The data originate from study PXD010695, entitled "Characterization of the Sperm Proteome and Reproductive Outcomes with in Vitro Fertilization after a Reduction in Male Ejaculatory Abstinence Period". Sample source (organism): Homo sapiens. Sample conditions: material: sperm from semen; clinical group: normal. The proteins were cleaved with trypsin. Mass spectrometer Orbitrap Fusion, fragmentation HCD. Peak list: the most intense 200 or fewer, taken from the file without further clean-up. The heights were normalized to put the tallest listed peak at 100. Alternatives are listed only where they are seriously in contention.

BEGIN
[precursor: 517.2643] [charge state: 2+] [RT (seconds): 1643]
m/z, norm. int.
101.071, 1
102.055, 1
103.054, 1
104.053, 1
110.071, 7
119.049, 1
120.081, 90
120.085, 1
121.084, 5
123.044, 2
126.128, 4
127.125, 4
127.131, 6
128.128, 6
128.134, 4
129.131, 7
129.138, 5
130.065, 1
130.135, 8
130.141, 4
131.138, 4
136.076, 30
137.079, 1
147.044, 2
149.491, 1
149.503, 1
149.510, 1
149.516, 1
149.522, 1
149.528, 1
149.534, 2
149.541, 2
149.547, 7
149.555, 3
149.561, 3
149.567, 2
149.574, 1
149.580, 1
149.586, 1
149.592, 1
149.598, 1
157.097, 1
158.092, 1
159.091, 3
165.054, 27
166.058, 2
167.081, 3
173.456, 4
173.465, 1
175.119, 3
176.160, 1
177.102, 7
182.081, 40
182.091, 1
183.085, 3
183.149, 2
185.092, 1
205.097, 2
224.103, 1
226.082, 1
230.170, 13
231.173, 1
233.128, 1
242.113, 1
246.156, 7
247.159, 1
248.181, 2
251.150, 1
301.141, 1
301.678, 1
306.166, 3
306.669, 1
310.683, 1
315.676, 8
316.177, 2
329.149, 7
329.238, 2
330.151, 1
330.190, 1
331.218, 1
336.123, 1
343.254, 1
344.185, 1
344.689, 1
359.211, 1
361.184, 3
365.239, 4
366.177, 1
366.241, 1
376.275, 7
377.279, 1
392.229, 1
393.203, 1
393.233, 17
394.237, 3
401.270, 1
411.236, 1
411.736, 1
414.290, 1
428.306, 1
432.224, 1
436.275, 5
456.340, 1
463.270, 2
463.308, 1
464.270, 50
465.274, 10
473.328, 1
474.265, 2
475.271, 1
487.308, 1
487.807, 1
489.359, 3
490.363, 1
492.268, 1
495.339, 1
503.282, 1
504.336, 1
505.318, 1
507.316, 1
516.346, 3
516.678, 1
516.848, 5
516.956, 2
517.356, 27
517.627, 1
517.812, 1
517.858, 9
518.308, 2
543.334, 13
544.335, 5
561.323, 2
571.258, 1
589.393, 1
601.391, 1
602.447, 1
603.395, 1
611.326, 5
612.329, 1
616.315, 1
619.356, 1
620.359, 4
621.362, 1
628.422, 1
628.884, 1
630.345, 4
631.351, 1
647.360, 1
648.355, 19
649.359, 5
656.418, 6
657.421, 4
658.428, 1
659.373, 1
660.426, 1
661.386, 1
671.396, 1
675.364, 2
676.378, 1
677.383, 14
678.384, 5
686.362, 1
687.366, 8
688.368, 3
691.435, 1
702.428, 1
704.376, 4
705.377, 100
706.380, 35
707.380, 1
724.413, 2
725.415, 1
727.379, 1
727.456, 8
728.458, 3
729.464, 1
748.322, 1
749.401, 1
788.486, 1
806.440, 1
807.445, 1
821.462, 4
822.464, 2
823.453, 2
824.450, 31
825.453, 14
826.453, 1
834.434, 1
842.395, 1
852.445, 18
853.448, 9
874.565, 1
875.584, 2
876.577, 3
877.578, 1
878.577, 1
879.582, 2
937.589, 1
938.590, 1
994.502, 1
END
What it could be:
1. [+229.1629]-YAPSGFY (98%)
Molecular formula: C48[13C]4H69N8[15N]O13
Calculated mass: 1032.5119 Da
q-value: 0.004
From protein: WD repeat-containing protein 1 (WDR1, O75083)
Position in protein: 66-72
Neutral mass: 1032.514 Da
Termini: one end was not made by the enzyme
Peak labels: 120.081 (imm(F)), 121.084 (imm(F) iso1), 126.128 (tag reporter), 127.125 (tag reporter), 127.131 (tag reporter), 128.128 (tag reporter), 128.134 (tag reporter), 129.131 (tag reporter), 129.138 (tag reporter), 130.135 (tag reporter), 130.141 (tag reporter), 131.138 (tag reporter), 136.076 (imm(Y)), 137.079 (imm(Y) iso1), 157.097 (PS-CO internal), 167.081 (PS-H2O internal), 177.102 (GF-CO internal), 182.081 (y1+), 183.085 (y1+ iso1), 185.092 (PS internal), 205.097 (GF internal), 224.103 (PSG-H2O internal), 230.170 (whole tag), 231.173 (whole tag iso1), 242.113 (PSG internal), 329.149 (y2+), 330.151 (y2+ iso1), 365.239 (a1+), 366.241 (a1+ iso1), 393.233 (b1+), 394.237 (b1+ iso1), 436.275 (a2+), 464.270 (b2+), 465.274 (b2+ iso1), 561.323 (b3+), 620.359 (a4+), 621.362 (a4+ iso1), 630.345 (b4-H2O+), 631.351 (b4-H2O+ iso1), 648.355 (b4+), 649.359 (b4+ iso1), 677.383 (a5+), 678.384 (a5+ iso1), 687.366 (b5-H2O+), 688.368 (b5-H2O+ iso1), 705.377 (b5+), 706.380 (b5+ iso1), 707.380 (b5+ iso2), 824.450 (a6+), 825.453 (a6+ iso1), 826.453 (a6+ iso2), 834.434 (b6-H2O+), 852.445 (b6+), 853.448 (b6+ iso1)